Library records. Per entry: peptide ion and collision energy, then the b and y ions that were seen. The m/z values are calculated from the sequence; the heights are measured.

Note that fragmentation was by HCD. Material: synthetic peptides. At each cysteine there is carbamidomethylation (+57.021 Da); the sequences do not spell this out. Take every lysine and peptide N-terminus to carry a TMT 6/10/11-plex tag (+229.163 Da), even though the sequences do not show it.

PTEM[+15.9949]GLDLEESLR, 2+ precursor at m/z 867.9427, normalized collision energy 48
175.119 : 100 = y1
288.203 : 20 = y2
327.223 : 4 = b1
375.235 : 44 = y3
428.271 : 33 = b2
504.278 : 31 = y4
557.313 : 28 = b3
633.320 : 8 = y5
746.404 : 58 = y6
761.370 : 5 = b5
861.431 : 3 = y7
989.481 : 3 = b7
1031.537 : 7 = y9

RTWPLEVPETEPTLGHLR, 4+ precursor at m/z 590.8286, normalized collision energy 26
175.119 : 3 = y1
241.645 : 3 = y4++
288.203 : 2 = y2
298.187 : 6 = y5++
397.238 : 100 = y7++
425.262 : 5 = y3
461.759 : 2 = y8++
482.283 : 32 = y4
506.793 : 9 = b6++
512.283 : 3 = y9++
556.327 : 58 = b7++
595.367 : 21 = y5
625.330 : 3 = y11++
669.374 : 44 = b9++
691.704 : 2 = b16+++
696.415 : 12 = y6
719.898 : 39 = b10++
784.420 : 98 = b11++
793.468 : 56 = y7
883.470 : 6 = b13++
922.510 : 3 = y8
1111.646 : 3 = b7

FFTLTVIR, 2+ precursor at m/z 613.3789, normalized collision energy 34
175.119 : 100 = y1
288.203 : 6 = y2
377.239 : 37 = b1
387.271 : 4 = y3
488.319 : 6 = y4
524.307 : 16 = b2
601.403 : 9 = y5
625.355 : 23 = b3
702.451 : 17 = y6
738.439 : 20 = b4
839.486 : 46 = b5
849.519 : 37 = y7
938.555 : 34 = b6
1051.639 : 21 = b7

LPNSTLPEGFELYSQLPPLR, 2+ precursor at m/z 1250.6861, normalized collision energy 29
175.119 : 6 = y1
343.254 : 100 = b1
385.256 : 3 = y3
440.307 : 2 = b2
482.309 : 38 = y4
554.350 : 8 = b3
595.393 : 6 = y5
641.382 : 8 = b4
723.451 : 2 = y6
742.430 : 26 = b5
810.483 : 7 = y7
823.433 : 3 = y14++
855.514 : 62 = b6
952.567 : 1 = b7
973.547 : 7 = y8
1079.563 : 31 = y19++
1081.609 : 12 = b8
1086.631 : 12 = y9
1138.631 : 3 = b9
1215.673 : 6 = y10
1285.699 : 3 = b10
1362.742 : 4 = y11
1414.742 : 7 = b11
1419.763 : 20 = y12
1527.826 : 3 = b12
1548.806 : 3 = y13
1645.858 : 85 = y14
1690.889 : 3 = b13
1758.943 : 12 = y15
1859.990 : 5 = y16
1905.980 : 3 = b15
1947.022 : 4 = y17

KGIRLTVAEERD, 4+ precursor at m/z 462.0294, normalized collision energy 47
134.045 : 24 = y1
290.146 : 60 = y2
294.218 : 24 = b1++
305.216 : 22 = b4+++
322.728 : 81 = b2++
376.594 : 19 = b6+++
379.270 : 69 = b3++
409.616 : 10 = b7+++
419.188 : 100 = y3
476.310 : 9 = b9+++
519.324 : 5 = b10+++
548.231 : 28 = y4
564.387 : 14 = b6++
587.428 : 9 = b1
613.921 : 14 = b7++
619.268 : 71 = y5
649.440 : 7 = b8++
718.337 : 22 = y6
819.384 : 19 = y7
932.468 : 10 = y8

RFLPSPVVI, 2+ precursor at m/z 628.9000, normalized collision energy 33
132.102 : 3 = y1
231.170 : 18 = y2
372.242 : 2 = b4++
386.271 : 1 = b1
415.758 : 8 = b5++
427.292 : 4 = y4
464.284 : 13 = b6++
513.819 : 100 = b7++
514.324 : 45 = y5
533.340 : 1 = b2
563.353 : 73 = b8++
611.376 : 2 = y6
646.424 : 5 = b3
830.509 : 6 = b5
1026.630 : 13 = b7
1125.698 : 2 = b8

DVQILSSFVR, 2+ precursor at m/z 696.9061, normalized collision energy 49
175.119 : 83 = y1
274.187 : 7 = y2
345.197 : 86 = b1
421.256 : 4 = y3
444.266 : 39 = b2
508.288 : 5 = y4
572.324 : 100 = b3
595.320 : 6 = y5
685.408 : 34 = b4
708.404 : 4 = y6
798.492 : 9 = b5
821.488 : 4 = y7
885.524 : 5 = b6
949.547 : 3 = y8
1048.615 : 8 = y9

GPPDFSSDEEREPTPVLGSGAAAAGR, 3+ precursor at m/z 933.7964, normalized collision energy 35
175.119 : 37 = y1
232.140 : 7 = y2
287.192 : 78 = b1
303.178 : 7 = y3
374.215 : 11 = y4
384.244 : 15 = b2
445.252 : 7 = y5
513.788 : 7 = y12++
516.289 : 4 = y6
573.310 : 11 = y7
596.324 : 100 = b4
660.342 : 11 = y8
717.364 : 48 = y9
723.839 : 26 = b11++
743.393 : 22 = b5
755.410 : 30 = y16++
788.360 : 22 = b12++
819.932 : 52 = y17++
830.448 : 56 = y10
884.453 : 78 = y18++
887.410 : 30 = b14++
917.457 : 7 = b7
929.516 : 11 = y11
941.966 : 7 = y19++
985.482 : 37 = y20++
1026.569 : 78 = y12
1028.998 : 15 = y21++
1032.484 : 59 = b8
1042.013 : 15 = b17++
1070.523 : 7 = b18++
1102.533 : 78 = y22++
1114.039 : 4 = b19++
1127.617 : 7 = y13
1142.550 : 11 = b20++
1160.046 : 7 = y23++
1161.526 : 30 = b9
1178.069 : 7 = b21++
1208.572 : 19 = y24++
1213.587 : 4 = b22++
1224.670 : 96 = y14
1249.106 : 11 = b23++
1257.099 : 26 = y25++
1290.569 : 15 = b10
1313.135 : 22 = b25++
1353.712 : 26 = y15

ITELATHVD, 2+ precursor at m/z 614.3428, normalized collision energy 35
233.113 : 6 = y2
343.254 : 11 = b1
370.172 : 26 = y3
444.302 : 5 = b2
471.220 : 6 = y4
498.290 : 52 = b7++
542.257 : 1 = y5
547.824 : 12 = b8++
573.345 : 27 = b3
655.341 : 1 = y6
686.429 : 32 = b4
757.466 : 59 = b5
858.513 : 100 = b6
885.431 : 1 = y8
995.572 : 2 = b7